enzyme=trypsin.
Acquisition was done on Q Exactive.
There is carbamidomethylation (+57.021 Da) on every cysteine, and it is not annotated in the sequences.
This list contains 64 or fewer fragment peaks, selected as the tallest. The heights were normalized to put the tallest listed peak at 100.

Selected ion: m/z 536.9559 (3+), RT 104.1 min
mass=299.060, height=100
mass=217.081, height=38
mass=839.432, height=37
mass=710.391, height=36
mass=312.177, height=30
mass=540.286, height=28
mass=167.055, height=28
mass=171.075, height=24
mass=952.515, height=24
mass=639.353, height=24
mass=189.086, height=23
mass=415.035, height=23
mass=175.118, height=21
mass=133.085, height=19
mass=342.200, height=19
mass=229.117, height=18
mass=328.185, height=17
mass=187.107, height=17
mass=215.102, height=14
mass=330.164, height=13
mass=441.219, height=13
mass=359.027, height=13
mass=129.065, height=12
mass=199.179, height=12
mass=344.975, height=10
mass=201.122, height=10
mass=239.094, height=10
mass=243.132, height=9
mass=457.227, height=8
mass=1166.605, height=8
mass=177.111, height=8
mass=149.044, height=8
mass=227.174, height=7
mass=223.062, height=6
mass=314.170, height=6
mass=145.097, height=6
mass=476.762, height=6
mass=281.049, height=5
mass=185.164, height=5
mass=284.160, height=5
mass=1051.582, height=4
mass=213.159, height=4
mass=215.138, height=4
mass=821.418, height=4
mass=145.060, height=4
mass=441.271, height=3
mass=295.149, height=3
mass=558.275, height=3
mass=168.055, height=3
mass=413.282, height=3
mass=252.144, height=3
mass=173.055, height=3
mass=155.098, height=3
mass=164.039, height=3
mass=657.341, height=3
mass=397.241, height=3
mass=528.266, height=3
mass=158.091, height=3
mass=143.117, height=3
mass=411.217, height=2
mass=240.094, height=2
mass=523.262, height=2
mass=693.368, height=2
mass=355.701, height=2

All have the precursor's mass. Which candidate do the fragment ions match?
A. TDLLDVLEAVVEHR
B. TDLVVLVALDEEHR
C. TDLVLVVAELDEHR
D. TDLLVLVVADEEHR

TDLLDVLEAVVEHR, labeled A.

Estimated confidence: very high, 99%
Assignments: 158.091 (y1-NH3), 175.118 (y1), 185.164 (VL-CO internal), 187.107 (DV-CO internal), 189.086 (a2), 199.179 (LL-CO internal), 201.122 (DL-CO internal), 213.159 (VL internal), 215.102 (DV internal), 215.138 (LE-CO internal), 217.081 (b2), 227.174 (LL internal), 229.117 (DL internal), 243.132 (LE internal), 295.149 (y2-NH3), 312.177 (y2), 314.170 (LEA internal), 328.185 (LDV internal), 330.164 (b3), 342.200 (DLL internal), 355.701 (y6++), 411.217 (y7-H2O++), 441.219 (y3), 441.271 (LLDV internal), 457.227 (DLLD internal), 476.762 (y8++), 523.262 (y4-NH3), 540.286 (y4), 558.275 (b5), 639.353 (y5), 657.341 (b6), 693.368 (y6-NH3), 710.391 (y6), 821.418 (y7-H2O), 839.432 (y7), 952.515 (y8), 1051.582 (y9), 1166.605 (y10)